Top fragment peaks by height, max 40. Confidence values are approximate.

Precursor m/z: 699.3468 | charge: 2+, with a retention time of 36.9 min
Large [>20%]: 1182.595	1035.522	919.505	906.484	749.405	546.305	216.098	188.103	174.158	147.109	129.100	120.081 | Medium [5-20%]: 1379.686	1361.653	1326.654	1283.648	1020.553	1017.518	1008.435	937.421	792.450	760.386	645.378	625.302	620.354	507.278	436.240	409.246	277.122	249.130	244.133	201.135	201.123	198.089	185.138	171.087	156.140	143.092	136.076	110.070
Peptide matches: {"NTFENFVHYVK": "confident, 99%"}
Chemical formula: C66H92N16O18
Share of listed intensity explained: 44%
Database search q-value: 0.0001
Neutral mass: 1396.679 Da
Fragment assignments: y9 at 1182.60, immonium F at 120.08, y8 at 1035.52, a2 at 188.10, y4 at 546.31, y7 at 906.48, b2 at 216.10, immonium Y at 136.08, immonium H at 110.07, y3 at 409.25, y6 at 792.45, y5 at 645.38, y10 at 1283.65, y8-H2O at 1017.52, b2-H2O at 198.09

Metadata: Digest: trypsin.